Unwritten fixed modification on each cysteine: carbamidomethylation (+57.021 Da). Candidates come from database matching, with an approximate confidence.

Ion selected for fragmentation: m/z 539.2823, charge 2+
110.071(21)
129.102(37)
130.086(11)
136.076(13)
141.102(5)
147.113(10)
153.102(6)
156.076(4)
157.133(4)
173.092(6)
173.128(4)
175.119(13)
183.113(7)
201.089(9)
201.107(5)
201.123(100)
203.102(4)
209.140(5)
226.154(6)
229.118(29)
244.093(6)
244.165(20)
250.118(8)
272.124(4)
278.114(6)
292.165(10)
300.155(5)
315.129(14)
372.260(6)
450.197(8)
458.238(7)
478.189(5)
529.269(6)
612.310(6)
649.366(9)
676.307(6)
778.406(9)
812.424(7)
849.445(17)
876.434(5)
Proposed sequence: DLAENYKPK
Match confidence: high, 99%
PTMs: none
Elemental formula: C48H76N12O16
Theoretical neutral mass: 1076.5502 Da
Mass error: -0.2 ppm
Explained intensity: 69%
Backbone bonds with an ion: 6 of 8
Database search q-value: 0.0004
Observed mass: 1076.550 Da
Order not fixed by the main ion series: D1-L2, N5-Y6
Matched peaks:
| m/z | ion |
|---|---|
| 201.123 | a2 |
| 129.102 | y1-H2O |
| 229.118 | b2 |
| 244.165 | y2 |
| 849.445 | y7 |
| 315.129 | int. AEN |
| 136.076 | Y immonium |
| 130.086 | y1-NH3 |
| 292.165 | int. YK |
| 147.113 | y1 |
| 778.406 | y6 |
| 649.366 | y5 |
| 250.118 | int. NY-CO |
| 372.260 | y3 |
| 226.154 | y2-H2O |
| 244.093 | int. EN |
| 278.114 | int. NY |
| 300.155 | b3 |
| 478.189 | int. AENY |

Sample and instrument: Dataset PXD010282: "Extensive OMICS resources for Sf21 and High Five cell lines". Species listed for the study: Spodoptera frugiperda and Trichoplusia ni. The sample: strain: Sf21; material: cells; extract: tryptic peptides, high pH reversed-phase prefractionated; method: MaxQuant Andromeda peak list, HCD FTMS. The protease here was trypsin. Charge deconvolution was applied to those fragments whose charge was readable.